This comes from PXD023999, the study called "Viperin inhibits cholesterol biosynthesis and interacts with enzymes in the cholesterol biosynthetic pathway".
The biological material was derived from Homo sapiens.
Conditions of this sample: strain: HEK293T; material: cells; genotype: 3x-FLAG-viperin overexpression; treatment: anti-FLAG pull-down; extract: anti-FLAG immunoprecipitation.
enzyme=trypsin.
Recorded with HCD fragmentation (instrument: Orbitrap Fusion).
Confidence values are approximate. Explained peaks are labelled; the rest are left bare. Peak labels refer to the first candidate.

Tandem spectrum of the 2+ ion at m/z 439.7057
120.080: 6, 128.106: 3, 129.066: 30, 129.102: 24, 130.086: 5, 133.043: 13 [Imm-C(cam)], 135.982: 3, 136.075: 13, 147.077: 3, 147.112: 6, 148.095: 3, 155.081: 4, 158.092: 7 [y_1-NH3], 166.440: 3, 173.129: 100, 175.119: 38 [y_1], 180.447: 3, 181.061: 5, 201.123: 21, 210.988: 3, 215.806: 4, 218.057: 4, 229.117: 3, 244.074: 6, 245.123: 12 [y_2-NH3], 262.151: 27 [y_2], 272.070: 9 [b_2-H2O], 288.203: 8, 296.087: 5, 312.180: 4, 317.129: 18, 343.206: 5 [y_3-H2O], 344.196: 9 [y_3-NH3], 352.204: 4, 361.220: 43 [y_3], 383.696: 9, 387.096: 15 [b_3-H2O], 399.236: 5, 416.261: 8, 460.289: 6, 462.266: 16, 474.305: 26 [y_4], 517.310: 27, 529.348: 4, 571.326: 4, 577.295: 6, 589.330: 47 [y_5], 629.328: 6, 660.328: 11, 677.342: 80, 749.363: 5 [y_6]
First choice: EC[Carbamidomethyl]DIVSR
Estimated confidence: confident
Formula: C34H59N11O14S | Monoisotopic mass: 877.3964 Da | Matched intensity: 35% | Bonds covered: 6 of 6 | Order not shown by the fragments: none